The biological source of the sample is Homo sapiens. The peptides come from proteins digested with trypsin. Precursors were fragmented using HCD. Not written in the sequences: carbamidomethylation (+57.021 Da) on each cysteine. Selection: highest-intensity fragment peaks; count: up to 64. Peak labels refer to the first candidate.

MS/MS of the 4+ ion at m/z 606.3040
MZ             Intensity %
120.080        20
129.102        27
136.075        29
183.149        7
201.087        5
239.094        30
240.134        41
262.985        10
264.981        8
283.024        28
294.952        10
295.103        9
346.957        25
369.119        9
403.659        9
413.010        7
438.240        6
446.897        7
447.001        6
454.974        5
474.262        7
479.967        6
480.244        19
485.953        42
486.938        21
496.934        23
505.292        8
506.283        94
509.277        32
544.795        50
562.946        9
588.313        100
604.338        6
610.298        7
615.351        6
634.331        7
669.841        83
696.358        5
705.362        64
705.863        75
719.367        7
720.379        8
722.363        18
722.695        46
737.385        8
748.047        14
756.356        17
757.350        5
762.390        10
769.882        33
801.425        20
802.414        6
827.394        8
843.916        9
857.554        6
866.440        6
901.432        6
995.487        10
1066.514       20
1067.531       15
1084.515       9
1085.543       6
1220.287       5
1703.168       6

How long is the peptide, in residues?
A total of 22 residues.

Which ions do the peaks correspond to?
y(4) 505.29 | y(5) +E 634.33 | y(6) +Q 762.39 | y(7)++ +L 438.24 | y(10)++ +AAA 544.80 | y(11)++ +S 588.31 | y(12)++ +Y 669.84 | y(12)+++ 446.90 | y(13)++ +A 705.36 | y(14)++ +E 769.88 | y(20)+++ 722.36 | b(5) 509.28 | b(7) +LD 737.39 | b(10) +FEA 1084.52 | y(13)-H2O++ 696.36 | b(2)-H2O 240.13 | b(6)-H2O 604.34 | b(7)-H2O 719.37 | b(8)-H2O 866.44 | b(9)-H2O 995.49 | b(10)-H2O 1066.51 | int. EA 201.09 | int. PGPLD 480.24 | immonium F 120.08 | immonium Y 136.08 | y(13)++ isotope 705.86 | y(20)+++ isotope 722.70

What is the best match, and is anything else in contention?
{"EKPGPLDFEAYSAAALQEAMKR": "very strong"}

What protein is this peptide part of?
F-BAR domain only protein 1 (FCHO1, O14526), residues 261 to 282.